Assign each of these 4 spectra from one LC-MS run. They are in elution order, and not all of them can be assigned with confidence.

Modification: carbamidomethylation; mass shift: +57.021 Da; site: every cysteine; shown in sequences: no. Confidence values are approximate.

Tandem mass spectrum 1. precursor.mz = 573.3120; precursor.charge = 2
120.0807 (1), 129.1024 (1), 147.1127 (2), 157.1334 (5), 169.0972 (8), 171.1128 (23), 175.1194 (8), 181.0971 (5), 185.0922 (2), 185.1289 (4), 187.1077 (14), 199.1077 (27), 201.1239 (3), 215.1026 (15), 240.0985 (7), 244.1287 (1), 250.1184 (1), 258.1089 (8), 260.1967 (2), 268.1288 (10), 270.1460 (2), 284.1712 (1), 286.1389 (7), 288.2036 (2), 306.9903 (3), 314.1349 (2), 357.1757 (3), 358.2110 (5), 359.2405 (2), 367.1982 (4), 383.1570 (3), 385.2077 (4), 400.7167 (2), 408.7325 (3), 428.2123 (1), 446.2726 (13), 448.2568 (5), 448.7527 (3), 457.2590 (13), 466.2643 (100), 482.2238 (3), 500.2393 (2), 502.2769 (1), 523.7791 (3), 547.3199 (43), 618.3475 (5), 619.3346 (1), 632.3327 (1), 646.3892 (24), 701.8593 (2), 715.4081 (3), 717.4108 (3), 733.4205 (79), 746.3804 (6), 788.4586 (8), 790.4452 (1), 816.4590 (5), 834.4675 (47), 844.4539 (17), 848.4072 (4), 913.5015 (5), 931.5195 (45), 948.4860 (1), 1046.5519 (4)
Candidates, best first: {"VDPTSVTSALR": "99%"}
Formula: C48H84N14O18
Protein's organism: Homo sapiens
Assignments: 157.1334 internal AL-CO, 171.1128 internal PT-CO, 175.1194 y1, 181.0971 internal PT-H2O, 185.1289 internal AL, 187.1077 a2, 199.1077 internal PT, 201.1239 internal VT, 215.1026 b2, 268.1288 internal PTS-H2O, 286.1389 internal PTS, 288.2036 y2, 314.1349 internal DPT, 358.2110 y7-H2O++, 359.2405 y3, 385.2077 internal PTSV, 408.7325 y8-H2O++, 446.2726 y4, 457.2590 y9-H2O++, 466.2643 y9++, 482.2238 b5-H2O, 500.2393 b5, 523.7791 y10++, 547.3199 y5, 646.3892 y6, 715.4081 y7-H2O, 733.4205 y7, 816.4590 y8-H2O, 834.4675 y8, 931.5195 y9, 1046.5519 y10

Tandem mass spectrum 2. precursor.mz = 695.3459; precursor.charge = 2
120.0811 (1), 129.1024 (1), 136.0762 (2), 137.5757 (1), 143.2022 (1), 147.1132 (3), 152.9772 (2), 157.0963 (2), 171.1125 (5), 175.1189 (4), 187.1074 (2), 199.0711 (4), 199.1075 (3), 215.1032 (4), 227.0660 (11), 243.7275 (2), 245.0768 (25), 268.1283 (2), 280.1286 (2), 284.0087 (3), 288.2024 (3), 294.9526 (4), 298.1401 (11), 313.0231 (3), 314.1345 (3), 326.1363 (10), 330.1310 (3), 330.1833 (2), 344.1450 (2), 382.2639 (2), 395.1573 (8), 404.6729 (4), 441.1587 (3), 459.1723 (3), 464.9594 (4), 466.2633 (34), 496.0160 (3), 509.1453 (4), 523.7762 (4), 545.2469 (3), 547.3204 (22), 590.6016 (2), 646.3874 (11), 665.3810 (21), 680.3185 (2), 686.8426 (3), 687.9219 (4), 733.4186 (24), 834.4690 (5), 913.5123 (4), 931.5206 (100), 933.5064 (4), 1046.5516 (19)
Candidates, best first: {"EDVDPTSVTSALR": "99%"}
Formula: C57H96N16O24
Protein's organism: Homo sapiens
Assignments: 171.1125 internal PT-CO, 175.1189 y1, 187.1074 internal SV, 199.1075 internal PT, 215.1032 internal DV, 227.0660 b2-H2O, 245.0768 b2, 288.2024 y2, 314.1345 internal DPT, 326.1363 b3-H2O, 330.1310 internal DVD, 344.1450 b3, 441.1587 b4-H2O, 459.1723 b4, 466.2633 y9++, 523.7762 y10++, 547.3204 y5, 646.3874 y6, 733.4186 y7, 834.4690 y8, 913.5123 y9-H2O, 931.5206 y9, 1046.5516 y10

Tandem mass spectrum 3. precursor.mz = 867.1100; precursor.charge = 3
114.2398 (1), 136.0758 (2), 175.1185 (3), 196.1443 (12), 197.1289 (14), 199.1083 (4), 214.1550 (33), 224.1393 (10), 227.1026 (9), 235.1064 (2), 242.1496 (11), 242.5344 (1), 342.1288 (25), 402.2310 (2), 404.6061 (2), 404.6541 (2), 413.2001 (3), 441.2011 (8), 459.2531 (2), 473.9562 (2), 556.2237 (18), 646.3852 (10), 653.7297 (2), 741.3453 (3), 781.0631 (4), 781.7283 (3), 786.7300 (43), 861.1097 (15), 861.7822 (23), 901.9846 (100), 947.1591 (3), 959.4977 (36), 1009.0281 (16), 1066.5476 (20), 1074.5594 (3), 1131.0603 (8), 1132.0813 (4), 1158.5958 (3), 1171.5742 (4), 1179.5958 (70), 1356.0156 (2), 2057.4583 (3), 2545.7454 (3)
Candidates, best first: {"QLPEDVDPTSVTSALREDGSLTIR": "90%"}
Formula: C109H183N31O42
Protein's organism: Homo sapiens
Assignments: 175.1185 y1, 199.1083 internal PT, 214.1550 a2, 224.1393 b2-H2O, 227.1026 internal PE, 242.1496 b2, 342.1288 internal PED, 413.2001 internal VDPT, 556.2237 internal PEDVD, 646.3852 y6, 786.7300 y22+++, 861.1097 p-H2O+++, 901.9846 y17++, 959.4977 y18++, 1009.0281 y19++, 1066.5476 y20++, 1131.0603 y21++, 1179.5958 y22++

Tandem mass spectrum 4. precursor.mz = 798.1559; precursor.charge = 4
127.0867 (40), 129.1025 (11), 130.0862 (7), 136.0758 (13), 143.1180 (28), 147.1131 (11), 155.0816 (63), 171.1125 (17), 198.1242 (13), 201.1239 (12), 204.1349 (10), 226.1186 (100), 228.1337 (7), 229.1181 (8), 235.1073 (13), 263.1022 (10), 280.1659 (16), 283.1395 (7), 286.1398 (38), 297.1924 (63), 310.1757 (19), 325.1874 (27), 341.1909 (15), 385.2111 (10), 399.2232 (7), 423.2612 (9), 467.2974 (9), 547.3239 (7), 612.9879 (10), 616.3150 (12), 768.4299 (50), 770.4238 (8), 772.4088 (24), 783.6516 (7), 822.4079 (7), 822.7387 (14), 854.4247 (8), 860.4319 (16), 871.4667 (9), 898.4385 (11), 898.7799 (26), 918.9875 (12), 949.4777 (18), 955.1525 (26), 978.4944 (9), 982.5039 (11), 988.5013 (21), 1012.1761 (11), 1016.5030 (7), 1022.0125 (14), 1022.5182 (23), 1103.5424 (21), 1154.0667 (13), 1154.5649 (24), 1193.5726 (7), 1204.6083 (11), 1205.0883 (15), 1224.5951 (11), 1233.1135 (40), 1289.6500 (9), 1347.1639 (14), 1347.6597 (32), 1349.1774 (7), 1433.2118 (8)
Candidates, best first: {"GAVVGIDLGTTN[Deamidated]SCVAVMEGKQAKVLENAEGA": "25%", "GAVVGIDLGTTNSCVAVMEGKQAKVLEN[Deamidated]AEGA": "15%", "GAVVGIDLGTTNSCVAVMEGKQ[Deamidated]AKVLENAEGA": "10%", "another sequence or form": "50%"}
Assignments (first sequence): 228.1337 b3, 822.4079 y24+++, 822.7387 y24+++ 13C, 898.4385 y26+++, 898.7799 y26+++ 13C, 955.1525 y28+++, 1022.0125 b21-H2O++, 1022.5182 b21-NH3++, 1103.5424 y21++, 1154.0667 y22++, 1154.5649 y22++ 13C, 1204.6083 y23++, 1224.5951 y24-NH3++, 1233.1135 y24++, 1289.6500 y25++, 1347.1639 y26++, 1347.6597 y26++ 13C

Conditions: The sample comes from Homo sapiens. Method used for fragmentation: HCD.